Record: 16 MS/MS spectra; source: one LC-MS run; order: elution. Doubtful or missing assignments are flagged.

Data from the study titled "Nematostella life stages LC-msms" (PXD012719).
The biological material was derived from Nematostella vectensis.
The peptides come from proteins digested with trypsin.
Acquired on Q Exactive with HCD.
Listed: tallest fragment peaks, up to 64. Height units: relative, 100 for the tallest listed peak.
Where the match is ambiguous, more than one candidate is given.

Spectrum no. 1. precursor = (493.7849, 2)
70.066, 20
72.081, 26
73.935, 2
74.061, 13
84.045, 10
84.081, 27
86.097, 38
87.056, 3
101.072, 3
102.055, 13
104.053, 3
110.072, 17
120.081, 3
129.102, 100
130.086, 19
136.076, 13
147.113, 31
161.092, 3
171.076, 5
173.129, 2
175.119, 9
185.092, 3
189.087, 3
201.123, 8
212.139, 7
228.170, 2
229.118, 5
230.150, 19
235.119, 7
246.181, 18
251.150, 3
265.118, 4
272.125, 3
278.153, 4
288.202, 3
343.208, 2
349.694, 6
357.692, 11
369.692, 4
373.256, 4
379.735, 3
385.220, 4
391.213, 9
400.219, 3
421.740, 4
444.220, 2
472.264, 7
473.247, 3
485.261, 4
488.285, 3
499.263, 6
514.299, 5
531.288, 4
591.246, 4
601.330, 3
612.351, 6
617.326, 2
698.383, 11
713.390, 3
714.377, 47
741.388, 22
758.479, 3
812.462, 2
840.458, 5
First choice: RLDNLEVK
Est. probability: 75%
Fragment annotation: 129.10 = y1-H2O | 86.10 = imm(L/I) | 147.11 = y1 | 84.08 = imm(K-NH3) | 72.08 = imm(V) | 741.39 = b6 | 130.09 = y1-NH3 | 246.18 = y2 | 102.06 = imm(E) | 84.05 = imm(E-H2O) | 612.35 = b5 | 499.26 = b4 | 840.46 = b7 | 385.22 = b3 | 87.06 = imm(N) | 713.39 = a6 | 812.46 = a7 | 228.17 = y2-H2O

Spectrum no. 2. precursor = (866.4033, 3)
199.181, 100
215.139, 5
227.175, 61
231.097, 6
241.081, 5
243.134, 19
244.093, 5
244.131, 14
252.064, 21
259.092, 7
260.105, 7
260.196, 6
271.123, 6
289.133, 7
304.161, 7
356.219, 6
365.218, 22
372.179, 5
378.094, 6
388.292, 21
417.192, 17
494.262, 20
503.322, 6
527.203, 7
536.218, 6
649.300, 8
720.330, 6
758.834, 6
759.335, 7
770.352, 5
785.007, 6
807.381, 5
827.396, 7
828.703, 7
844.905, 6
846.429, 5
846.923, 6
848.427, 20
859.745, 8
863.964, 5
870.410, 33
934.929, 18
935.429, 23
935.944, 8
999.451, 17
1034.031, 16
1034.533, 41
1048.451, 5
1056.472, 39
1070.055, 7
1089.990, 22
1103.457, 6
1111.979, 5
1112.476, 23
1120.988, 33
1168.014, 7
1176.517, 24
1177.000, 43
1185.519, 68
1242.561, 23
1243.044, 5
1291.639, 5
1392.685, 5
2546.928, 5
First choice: no confident match

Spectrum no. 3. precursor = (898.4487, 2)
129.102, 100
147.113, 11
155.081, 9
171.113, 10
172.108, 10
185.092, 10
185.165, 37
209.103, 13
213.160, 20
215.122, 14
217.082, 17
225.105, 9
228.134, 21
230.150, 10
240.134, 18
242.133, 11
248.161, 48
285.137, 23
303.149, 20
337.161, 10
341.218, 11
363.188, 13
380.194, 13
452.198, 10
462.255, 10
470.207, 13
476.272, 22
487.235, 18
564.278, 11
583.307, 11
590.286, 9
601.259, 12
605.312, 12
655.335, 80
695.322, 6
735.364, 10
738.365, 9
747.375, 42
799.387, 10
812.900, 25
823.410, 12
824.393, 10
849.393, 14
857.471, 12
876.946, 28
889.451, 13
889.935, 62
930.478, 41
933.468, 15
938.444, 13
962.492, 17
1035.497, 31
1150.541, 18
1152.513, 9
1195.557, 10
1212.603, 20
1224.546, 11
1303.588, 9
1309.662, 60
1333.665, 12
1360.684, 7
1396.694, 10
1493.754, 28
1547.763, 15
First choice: not identified

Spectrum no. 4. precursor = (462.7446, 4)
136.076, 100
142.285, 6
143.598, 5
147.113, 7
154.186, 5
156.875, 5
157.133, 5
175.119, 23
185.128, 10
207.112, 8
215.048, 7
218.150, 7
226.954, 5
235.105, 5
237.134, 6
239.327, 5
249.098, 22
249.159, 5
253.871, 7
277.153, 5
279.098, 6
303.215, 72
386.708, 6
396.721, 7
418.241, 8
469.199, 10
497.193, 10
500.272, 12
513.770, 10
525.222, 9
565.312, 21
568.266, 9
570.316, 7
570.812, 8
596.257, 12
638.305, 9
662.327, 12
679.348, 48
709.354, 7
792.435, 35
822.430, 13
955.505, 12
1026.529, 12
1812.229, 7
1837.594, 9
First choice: none found

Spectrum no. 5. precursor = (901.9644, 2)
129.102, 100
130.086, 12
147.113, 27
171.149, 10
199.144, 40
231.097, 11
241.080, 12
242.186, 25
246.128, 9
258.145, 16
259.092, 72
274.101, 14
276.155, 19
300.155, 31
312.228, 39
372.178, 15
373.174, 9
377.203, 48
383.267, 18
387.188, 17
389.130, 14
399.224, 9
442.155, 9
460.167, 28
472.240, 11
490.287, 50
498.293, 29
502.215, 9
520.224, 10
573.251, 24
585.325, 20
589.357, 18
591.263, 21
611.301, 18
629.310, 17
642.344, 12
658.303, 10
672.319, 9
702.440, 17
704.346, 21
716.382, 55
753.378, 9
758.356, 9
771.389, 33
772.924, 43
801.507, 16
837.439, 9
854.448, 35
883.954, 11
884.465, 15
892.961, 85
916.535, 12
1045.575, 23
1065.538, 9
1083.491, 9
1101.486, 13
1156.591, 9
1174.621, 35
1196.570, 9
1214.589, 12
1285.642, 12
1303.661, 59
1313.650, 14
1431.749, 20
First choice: none found

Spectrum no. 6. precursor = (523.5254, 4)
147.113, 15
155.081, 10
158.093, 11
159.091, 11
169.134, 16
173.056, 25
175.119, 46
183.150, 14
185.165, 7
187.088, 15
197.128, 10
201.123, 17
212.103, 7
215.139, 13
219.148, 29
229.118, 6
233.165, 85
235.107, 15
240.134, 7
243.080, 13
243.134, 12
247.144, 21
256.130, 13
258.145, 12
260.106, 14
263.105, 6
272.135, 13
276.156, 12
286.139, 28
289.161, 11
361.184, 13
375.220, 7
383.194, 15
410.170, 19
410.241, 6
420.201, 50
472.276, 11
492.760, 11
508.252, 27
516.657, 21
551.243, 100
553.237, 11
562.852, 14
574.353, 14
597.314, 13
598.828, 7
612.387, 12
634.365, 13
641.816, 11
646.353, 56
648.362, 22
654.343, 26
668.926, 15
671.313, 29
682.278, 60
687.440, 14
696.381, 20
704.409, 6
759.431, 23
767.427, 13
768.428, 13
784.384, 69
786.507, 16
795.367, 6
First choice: no confident match

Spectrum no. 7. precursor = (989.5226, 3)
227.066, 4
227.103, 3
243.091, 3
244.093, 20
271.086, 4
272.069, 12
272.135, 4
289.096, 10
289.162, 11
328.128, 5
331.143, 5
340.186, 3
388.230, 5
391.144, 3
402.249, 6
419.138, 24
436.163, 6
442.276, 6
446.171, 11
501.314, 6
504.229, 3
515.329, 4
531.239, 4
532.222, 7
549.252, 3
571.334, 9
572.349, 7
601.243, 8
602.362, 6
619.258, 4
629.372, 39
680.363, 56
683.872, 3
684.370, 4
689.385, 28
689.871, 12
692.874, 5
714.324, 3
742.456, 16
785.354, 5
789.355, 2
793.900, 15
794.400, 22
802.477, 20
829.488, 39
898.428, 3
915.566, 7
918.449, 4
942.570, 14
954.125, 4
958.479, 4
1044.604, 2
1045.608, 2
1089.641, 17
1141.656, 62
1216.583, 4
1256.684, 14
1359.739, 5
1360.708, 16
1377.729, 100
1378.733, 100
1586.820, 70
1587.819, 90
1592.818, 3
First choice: not identified

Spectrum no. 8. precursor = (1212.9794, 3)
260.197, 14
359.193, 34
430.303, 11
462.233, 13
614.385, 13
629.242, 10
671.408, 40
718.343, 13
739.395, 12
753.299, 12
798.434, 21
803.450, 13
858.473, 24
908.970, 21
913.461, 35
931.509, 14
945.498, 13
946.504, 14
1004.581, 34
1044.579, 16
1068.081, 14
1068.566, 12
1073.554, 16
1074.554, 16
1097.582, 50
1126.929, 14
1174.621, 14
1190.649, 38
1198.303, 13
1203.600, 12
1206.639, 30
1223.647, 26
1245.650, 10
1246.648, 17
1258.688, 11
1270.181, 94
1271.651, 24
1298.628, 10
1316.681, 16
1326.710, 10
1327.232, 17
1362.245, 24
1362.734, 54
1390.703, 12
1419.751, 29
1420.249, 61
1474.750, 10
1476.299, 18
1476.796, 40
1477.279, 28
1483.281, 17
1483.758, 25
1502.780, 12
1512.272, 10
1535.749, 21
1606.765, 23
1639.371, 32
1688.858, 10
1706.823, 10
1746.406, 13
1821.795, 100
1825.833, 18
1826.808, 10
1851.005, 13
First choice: no reliable match

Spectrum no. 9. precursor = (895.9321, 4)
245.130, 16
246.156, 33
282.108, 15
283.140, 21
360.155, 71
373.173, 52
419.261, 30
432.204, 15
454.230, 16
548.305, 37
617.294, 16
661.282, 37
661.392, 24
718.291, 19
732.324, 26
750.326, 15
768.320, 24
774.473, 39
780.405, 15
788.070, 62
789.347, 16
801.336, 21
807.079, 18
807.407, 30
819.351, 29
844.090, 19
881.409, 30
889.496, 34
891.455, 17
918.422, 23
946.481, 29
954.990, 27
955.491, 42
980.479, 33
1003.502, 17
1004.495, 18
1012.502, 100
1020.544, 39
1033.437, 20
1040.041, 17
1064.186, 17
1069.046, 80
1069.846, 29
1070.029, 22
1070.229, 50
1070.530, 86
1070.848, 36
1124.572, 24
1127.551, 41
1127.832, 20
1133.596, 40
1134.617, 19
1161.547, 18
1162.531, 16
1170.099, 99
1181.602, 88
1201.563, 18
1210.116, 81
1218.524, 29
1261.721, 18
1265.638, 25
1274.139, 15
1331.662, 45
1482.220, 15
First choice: none found

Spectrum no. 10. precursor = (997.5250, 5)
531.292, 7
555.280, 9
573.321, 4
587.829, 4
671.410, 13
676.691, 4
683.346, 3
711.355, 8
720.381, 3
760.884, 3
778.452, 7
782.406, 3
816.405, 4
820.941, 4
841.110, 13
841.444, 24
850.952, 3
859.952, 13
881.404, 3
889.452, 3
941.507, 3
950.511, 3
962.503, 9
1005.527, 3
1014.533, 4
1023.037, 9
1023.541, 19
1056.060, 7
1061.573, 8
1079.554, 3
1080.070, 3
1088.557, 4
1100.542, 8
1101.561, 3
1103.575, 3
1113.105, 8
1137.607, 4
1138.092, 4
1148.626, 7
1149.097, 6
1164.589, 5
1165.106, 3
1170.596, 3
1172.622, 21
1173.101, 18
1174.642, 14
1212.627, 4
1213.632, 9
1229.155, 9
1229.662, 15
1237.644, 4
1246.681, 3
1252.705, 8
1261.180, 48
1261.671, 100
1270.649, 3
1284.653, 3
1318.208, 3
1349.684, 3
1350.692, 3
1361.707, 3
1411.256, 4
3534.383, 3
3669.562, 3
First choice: unidentified

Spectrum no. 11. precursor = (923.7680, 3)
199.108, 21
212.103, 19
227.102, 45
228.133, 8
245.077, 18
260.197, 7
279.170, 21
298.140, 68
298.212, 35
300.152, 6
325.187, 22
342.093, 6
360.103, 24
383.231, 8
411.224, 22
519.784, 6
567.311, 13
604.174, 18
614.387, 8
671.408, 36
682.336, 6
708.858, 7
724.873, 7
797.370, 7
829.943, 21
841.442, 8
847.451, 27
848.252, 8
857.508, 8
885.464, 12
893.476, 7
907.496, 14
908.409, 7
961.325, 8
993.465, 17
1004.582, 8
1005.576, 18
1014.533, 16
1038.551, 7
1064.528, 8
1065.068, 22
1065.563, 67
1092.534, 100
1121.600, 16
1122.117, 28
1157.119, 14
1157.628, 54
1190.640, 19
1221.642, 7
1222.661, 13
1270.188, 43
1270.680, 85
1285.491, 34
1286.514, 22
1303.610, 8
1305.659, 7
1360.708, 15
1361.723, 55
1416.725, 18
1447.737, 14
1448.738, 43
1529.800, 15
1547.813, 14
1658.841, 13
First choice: no peptide assigned

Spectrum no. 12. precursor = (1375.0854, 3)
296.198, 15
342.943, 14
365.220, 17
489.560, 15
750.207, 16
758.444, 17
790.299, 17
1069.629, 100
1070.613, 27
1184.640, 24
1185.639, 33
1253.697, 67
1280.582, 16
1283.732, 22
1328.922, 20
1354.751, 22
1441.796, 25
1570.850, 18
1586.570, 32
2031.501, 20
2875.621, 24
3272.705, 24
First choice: no peptide assigned

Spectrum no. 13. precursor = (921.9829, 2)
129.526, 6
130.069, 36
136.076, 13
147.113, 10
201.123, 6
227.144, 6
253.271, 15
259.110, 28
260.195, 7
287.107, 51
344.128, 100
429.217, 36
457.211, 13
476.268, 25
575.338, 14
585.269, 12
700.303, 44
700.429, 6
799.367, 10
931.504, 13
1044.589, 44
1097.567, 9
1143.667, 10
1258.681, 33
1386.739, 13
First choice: no reliable match

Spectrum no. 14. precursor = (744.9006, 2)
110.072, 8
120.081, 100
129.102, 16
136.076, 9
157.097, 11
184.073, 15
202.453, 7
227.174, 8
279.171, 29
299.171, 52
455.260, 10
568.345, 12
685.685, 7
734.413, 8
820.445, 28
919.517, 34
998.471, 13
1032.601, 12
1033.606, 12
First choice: no confident match

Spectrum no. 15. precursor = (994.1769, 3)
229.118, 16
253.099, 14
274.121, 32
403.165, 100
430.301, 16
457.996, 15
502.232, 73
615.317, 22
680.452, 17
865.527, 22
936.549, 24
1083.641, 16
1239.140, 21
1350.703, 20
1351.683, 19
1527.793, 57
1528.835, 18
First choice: none found

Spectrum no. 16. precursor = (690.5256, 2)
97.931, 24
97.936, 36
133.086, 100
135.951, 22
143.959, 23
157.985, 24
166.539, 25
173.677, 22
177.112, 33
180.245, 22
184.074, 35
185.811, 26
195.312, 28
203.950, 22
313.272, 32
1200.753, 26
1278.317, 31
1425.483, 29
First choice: no peptide assigned